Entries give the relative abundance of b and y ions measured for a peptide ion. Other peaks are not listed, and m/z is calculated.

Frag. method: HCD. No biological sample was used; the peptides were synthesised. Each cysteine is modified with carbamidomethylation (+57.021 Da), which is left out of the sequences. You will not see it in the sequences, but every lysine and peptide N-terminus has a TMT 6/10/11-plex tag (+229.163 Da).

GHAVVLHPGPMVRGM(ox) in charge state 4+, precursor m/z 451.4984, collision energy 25
166.053 <3> "y1" | 212.629 <12> "b2++" | 248.147 <10> "b3++" | 297.682 <11> "b4++" | 315.194 <7> "b7+++"
347.216 <27> "b5++" | 347.545 <2> "b8+++" | 353.672 <28> "y6++" | 366.552 <24> "b9+++" | 379.176 <2> "y3"
382.183 <3> "y7++" | 403.758 <12> "b6++" | 424.251 <22> "b2" | 430.710 <100> "y8++" | 472.287 <39> "b7++"
478.244 <5> "y4" | 495.288 <9> "b3" | 499.239 <4> "y9++" | 549.325 <7> "b9++" | 555.781 <2> "y10++"
594.356 <4> "b4" | 605.315 <16> "y11++" | 609.285 <4> "y5" | 654.849 <10> "y12++" | 690.368 <4> "y13++"
693.424 <9> "b5" | 706.337 <18> "y6" | 763.359 <11> "y7" | 806.509 <27> "b6" | 860.412 <8> "y8"

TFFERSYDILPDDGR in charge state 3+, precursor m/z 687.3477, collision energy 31
175.119 <7> "y1" | 232.140 <100> "y2" | 280.127 <3> "y5++" | 331.218 <4> "b1" | 347.167 <40> "y3"
455.753 <7> "b5++" | 462.194 <1> "y4" | 478.286 <4> "b2" | 559.247 <22> "y5" | 625.355 <4> "b3"
638.314 <62> "b8++" | 653.823 <4> "y11++" | 672.331 <9> "y6" | 694.856 <13> "b9++" | 751.398 <16> "b10++"
754.397 <7> "b4" | 785.415 <24> "y7" | 857.438 <15> "b12++" | 865.413 <3> "y14++" | 900.442 <4> "y8"
914.951 <21> "b13++" | 1150.537 <1> "y10"

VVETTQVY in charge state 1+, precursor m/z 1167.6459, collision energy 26
329.239 <13> "b1" | 428.307 <16> "b2" | 557.350 <27> "b3" | 658.397 <21> "b4" | 759.445 <25> "b5"
887.504 <64> "b6" | 986.572 <100> "b7"

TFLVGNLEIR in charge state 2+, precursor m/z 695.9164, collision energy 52
175.119 <100> "y1" | 288.203 <57> "y2" | 331.218 <73> "b1" | 417.246 <6> "y3" | 478.286 <96> "b2"
530.330 <4> "y4" | 591.370 <80> "b3" | 644.373 <2> "y5" | 690.439 <23> "b4" | 701.394 <5> "y6"
747.460 <27> "b5" | 800.462 <3> "y7" | 861.503 <15> "b6" | 913.547 <2> "y8" | 1060.615 <1> "y9"

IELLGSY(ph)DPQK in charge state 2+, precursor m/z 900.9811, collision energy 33
343.254 <18> "b1" | 376.276 <22> "y1" | 472.297 <28> "b2" | 504.334 <3> "y2" | 585.381 <23> "b3"
601.387 <100> "y3" | 698.465 <22> "b4" | 716.414 <3> "y4" | 755.486 <6> "b5" | 842.518 <3> "b6"
959.444 <2> "y5" | 1046.476 <3> "y6" | 1085.548 <2> "b7" | 1103.497 <12> "y7" | 1200.575 <27> "b8"
1216.581 <4> "y8" | 1329.665 <3> "y9" | 1425.686 <2> "b10" | 1458.708 <1> "y10"

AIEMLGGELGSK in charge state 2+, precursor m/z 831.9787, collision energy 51
301.207 <100> "b1" | 376.276 <10> "y1" | 414.291 <38> "b2" | 463.308 <5> "y2" | 520.329 <8> "y3"
543.334 <65> "b3" | 633.413 <4> "y4" | 674.374 <15> "b4" | 787.459 <3> "b5" | 844.480 <3> "b6"
876.499 <1> "y7" | 901.501 <2> "b7"

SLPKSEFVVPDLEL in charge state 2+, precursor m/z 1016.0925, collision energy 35
261.145 <2> "y2" | 317.202 <10> "b1" | 374.229 <2> "y3" | 430.286 <14> "b2" | 586.308 <14> "y5"
624.374 <68> "b7++" | 673.908 <100> "b8++" | 685.377 <3> "y6" | 723.442 <65> "b9++" | 829.482 <23> "b11++"
884.597 <4> "b4" | 886.024 <3> "b12++" | 950.545 <3> "b13++" | 971.629 <2> "b5" | 1100.672 <7> "b6"
1247.740 <12> "b7" | 1346.808 <15> "b8" | 1445.877 <10> "b9"